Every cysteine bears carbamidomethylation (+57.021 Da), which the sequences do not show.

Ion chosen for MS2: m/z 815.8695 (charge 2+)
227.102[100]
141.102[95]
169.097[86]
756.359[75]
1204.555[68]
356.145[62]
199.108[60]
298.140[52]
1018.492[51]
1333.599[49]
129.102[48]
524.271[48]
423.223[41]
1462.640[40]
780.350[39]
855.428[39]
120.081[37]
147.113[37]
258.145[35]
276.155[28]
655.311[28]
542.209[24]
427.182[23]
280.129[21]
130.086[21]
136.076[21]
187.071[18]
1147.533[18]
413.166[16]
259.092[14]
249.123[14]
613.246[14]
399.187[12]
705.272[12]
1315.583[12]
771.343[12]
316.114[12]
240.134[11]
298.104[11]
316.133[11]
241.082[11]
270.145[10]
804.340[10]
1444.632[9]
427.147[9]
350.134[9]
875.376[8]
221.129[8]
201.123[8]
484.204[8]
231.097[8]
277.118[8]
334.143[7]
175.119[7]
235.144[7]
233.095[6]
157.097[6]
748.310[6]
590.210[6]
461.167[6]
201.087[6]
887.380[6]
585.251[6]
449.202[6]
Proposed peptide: APEEGEYVTMTFEK, probability 99%
Mods: none
Theoretical neutral mass: 1629.7232 Da
Share of listed intensity explained: 95%
Bond coverage: 13 of 13
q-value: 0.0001
Protein match: Argininosuccinate synthase (argG, C7GEI5)
Species: Roseburia intestinalis
Order taken from the database: none
Annotation: 227.102: int PE, 141.102: a2, 169.097: b2, 756.359: y6, 1204.555: y10, 356.145: int PEE, 199.108: int PE-CO, 298.140: b3, 1018.492: y8, 1333.599: y11, 129.102: y1-H2O, 524.271: y4, 423.223: y3, 1462.640: y12, 780.350: y13++, 855.428: y7, 120.081: imm. F, 147.113: y1, 258.145: y2-H2O, 276.155: y2, 655.311: y5, 542.209: int PEEGE, 427.182: b4, 280.129: b3-H2O, 130.086: y1-NH3, 136.076: imm. Y, 187.071: int EG, 1147.533: y9, 413.166: int PEEG, 259.092: int EE, 249.123: int TF, 613.246: b6, 399.187: a4, 705.272: int PEEGEY, 1315.583: y11-H2O, 771.343: y13-H2O++, 316.114: int EEG, 298.104: int EEG-H2O, 316.133: int TMT-H2O, 241.082: int EE-H2O, 270.145: a3, 1444.632: y12-H2O, 350.134: int GEY, 875.376: b8, 221.129: int TF-CO, 201.123: int VT, 484.204: b5, 231.097: int EE-CO, 277.118: int FE, 334.143: int TMT, 233.095: int TM, 585.251: a6, 449.202: int GEYV

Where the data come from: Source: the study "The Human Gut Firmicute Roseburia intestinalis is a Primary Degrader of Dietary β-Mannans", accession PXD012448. Source species: Roseburia intestinalis L1-82. Sample conditions: strain: L1-82; genome: PRJNA30005; medium: YCFA with 0.5% glucose; time: mid-exponential phase. The digest was prepared with trypsin. Measured on Q Exactive (HCD).